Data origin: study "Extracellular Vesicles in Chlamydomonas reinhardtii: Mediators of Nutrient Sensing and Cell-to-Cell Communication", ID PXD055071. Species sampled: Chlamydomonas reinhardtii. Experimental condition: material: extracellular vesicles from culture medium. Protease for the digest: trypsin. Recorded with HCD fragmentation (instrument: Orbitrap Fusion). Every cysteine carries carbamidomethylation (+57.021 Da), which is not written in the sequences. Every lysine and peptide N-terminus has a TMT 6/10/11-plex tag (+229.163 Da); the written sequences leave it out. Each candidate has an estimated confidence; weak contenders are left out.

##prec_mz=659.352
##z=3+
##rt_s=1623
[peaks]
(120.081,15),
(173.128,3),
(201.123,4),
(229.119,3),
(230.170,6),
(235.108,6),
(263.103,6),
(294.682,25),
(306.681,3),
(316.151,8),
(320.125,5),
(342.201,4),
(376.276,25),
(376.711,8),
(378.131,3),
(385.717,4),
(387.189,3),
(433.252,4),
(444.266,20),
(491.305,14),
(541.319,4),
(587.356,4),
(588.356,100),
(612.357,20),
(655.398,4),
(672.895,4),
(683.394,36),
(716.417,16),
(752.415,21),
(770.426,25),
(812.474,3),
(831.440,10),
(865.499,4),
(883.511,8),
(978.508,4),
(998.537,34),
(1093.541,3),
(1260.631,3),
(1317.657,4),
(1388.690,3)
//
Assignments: y1 +K (376.276) | y2 +D (491.305) | y3 +P (588.356) | y3 2+ (294.682) | y5 +GA (716.417) | y6 +D (831.440) | y7 +F (978.508) | y8 +D (1093.541) | b2 +VD (444.266) | b3 +P (541.319) | b4 +A (612.357) | b5 +A (683.394) | b6 +S (770.426) | b7 +L (883.511) | b8 +D (998.537) | b10 +FD (1260.631) | b11 +G (1317.657) | b12 +A (1388.690) | b6-H2O (752.415) | b7-H2O (865.499) | a5 (655.398) | internal SL-CO (173.128) | internal SL (201.123) | internal LD (229.119) | internal DF-CO (235.108) | internal DF (263.103) | internal SLD (316.151) | internal FDG (320.125) | internal DFD (378.131) | internal ASLD (387.189) | immonium F (120.081) | whole tag (230.170)
Interpretation: VDPAASLDFDGAPDK, 99%
Mods: only the fixed ones
Chemical formula: C82[13C]8H140N18[15N]2O29
Theoretical neutral mass: 1975.0304 Da
Backbone bonds with an ion: 13 of 14
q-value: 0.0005
Protein match: Pherophorin domain-containing protein (CHLRE_03g155300v5, A0A2K3DW03)
Location: 616-630
Protein's organism: Chlamydomonas reinhardtii
Precursor neutral mass: 1975.034 Da